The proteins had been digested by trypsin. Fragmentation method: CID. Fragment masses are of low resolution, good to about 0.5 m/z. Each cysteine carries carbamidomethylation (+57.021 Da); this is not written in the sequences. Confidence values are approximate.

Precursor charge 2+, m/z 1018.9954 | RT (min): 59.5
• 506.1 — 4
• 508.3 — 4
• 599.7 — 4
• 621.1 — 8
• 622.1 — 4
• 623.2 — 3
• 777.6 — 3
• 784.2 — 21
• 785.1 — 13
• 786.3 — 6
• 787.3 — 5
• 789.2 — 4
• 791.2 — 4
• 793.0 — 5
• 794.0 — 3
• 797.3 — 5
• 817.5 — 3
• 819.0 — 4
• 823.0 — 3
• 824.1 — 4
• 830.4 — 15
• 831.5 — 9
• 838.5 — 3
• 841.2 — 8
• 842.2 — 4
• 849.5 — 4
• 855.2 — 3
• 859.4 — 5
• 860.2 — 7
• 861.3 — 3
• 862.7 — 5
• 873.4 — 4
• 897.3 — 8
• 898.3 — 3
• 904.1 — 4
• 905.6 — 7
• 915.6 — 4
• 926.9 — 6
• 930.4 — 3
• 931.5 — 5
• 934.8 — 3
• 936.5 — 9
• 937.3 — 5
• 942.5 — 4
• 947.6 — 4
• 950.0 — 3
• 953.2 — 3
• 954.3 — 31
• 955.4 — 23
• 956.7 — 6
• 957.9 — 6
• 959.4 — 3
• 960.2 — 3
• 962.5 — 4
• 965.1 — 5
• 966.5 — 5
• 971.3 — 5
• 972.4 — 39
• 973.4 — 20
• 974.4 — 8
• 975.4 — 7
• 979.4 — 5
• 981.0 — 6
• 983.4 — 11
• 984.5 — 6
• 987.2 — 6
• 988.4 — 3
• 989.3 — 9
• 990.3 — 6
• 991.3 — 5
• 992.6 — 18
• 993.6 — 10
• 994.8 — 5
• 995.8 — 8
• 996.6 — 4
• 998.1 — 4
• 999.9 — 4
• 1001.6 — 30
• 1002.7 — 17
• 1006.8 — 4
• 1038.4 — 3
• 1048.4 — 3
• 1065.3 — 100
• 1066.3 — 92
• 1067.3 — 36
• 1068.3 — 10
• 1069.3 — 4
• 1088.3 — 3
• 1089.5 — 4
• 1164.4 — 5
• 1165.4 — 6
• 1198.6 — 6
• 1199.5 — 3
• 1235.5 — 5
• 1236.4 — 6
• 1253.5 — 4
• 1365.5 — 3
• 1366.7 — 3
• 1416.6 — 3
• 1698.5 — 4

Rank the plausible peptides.
ILISEDDSVPALYDCQAK (99%)

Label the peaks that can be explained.
1065.3 = y9 | 972.4 = b9 | 954.3 = b9-H2O | 955.4 = b9-H2O isotope | 784.2 = y6 | 973.4 = b9 isotope | 785.1 = y6 isotope | 621.1 = y5 | 897.3 = y7 | 786.3 = b7 | 1235.5 = b12-H2O | 1164.4 = y10 | 622.1 = y5 isotope | 873.4 = b8 | 506.1 = y4 | 1253.5 = b12 | 855.2 = b8-H2O | 1048.4 = y9-NH3 | 1416.6 = b13 | 898.3 = y7 isotope

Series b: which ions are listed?
b7, b8, b9, b12 and b13.

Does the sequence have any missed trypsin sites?
No.

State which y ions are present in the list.
y4, y5, y6, y7, y9 and y10.

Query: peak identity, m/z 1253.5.
The signal at m/z 1253.5 corresponds to b12, namely the first 12 residues (ILISEDDSVPAL), charge 1+.